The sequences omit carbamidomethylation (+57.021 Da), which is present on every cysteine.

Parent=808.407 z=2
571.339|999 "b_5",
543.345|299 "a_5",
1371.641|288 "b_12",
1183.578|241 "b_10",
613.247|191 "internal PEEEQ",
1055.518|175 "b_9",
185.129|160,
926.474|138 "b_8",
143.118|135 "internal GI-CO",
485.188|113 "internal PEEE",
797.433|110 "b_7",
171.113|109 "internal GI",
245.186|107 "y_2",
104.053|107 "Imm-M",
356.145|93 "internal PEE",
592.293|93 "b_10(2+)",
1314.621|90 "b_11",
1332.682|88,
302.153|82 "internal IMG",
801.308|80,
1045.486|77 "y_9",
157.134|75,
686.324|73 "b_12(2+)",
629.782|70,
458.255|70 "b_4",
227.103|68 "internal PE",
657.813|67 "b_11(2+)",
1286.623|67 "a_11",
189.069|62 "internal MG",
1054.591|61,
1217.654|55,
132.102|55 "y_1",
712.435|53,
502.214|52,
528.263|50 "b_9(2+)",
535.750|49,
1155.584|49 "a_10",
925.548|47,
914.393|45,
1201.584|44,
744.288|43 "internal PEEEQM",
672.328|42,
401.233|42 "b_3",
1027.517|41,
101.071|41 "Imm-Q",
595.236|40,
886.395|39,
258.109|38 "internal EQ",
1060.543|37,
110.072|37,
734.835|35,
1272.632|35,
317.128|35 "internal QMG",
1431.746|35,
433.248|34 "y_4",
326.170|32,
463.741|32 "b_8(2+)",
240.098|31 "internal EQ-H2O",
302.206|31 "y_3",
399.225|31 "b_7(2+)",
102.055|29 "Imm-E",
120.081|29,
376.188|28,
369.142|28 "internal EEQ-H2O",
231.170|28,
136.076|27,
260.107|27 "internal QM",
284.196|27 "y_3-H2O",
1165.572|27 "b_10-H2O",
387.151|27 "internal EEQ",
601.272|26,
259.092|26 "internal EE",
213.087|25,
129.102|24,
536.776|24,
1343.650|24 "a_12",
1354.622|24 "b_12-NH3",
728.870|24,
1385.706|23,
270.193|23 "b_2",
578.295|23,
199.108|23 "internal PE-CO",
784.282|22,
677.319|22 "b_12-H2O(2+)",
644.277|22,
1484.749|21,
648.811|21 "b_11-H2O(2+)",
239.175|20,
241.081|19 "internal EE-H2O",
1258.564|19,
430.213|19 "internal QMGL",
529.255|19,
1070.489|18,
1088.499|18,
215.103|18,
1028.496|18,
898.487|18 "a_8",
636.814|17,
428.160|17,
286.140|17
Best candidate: RIMGIPEEEQMGLL, highly likely
Modified residues: none; Formula: C69H118N18O22S2; Calculated mass: 1614.8109 Da; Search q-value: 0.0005; Source protein: Myosin-9 (MYH9, P35579); Termini: one end was not made by the enzyme; Order taken from the database: R1-I2, P6-E7

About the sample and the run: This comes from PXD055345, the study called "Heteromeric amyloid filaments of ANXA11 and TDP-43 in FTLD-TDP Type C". The sample was sourced from Homo sapiens. Sample conditions: material: prefrontal cortex, sarkosyl-insoluble filament extract; clinical group: FTLD-TDP type C; extract: sarkosyl-insoluble, chymotrypsin digest; fraction: 3. Protein cleavage by chymotrypsin. Tandem mass spectra were obtained on Q Exactive Plus by means of HCD fragmentation.